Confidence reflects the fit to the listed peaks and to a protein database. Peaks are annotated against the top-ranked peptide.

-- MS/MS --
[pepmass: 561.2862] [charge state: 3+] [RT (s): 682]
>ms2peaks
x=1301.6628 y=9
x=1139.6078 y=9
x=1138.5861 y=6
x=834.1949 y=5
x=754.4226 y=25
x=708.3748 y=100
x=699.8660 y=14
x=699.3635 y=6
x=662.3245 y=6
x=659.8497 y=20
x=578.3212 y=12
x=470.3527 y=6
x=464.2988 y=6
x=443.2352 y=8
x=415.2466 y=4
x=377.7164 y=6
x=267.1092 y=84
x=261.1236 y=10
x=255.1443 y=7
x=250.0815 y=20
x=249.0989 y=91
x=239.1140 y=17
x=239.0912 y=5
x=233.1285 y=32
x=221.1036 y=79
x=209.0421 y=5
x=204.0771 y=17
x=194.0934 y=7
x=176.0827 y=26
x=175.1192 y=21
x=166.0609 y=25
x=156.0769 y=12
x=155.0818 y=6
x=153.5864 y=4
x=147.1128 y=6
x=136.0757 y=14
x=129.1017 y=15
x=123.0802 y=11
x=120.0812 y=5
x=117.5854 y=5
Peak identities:
ion	m/z
y14²⁺	708.37
b2-H2O	249.10
b2	267.11
int PY-CO	233.13
y8	754.42
y1	175.12
y13²⁺	659.85
a2	239.11
y14-NH3²⁺	699.87
imm. Y	136.08
y12²⁺	578.32
int PY	261.12
y13-NH3	1301.66
y5	443.24
y2-NH3	255.14
int GP	155.08
int PYGTSR	662.32
y8²⁺	377.72
y14-H2O²⁺	699.36
Rank 1: EHPYGTSRPTIGGGPR
Confidence: highly likely, 90%
Runners-up: -
Modified residues: none; Elemental formula: C72H112N24O23; Calculated monoisotopic mass: 1680.8332 Da; Error: +2.1 ppm; Matched intensity: 64%; Backbone bonds with an ion: 6 of 15; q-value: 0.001; Source protein: Uncharacterized protein (NITMOv2_1456, A0A0K2GAA6); Protein positions: 132-147; Species: Nitrospira moscoviensis

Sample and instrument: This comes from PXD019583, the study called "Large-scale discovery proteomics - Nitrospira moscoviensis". The biological source of the sample is Nitrospira moscoviensis. Peptides were generated by digestion with trypsin. Instrument | Q Exactive.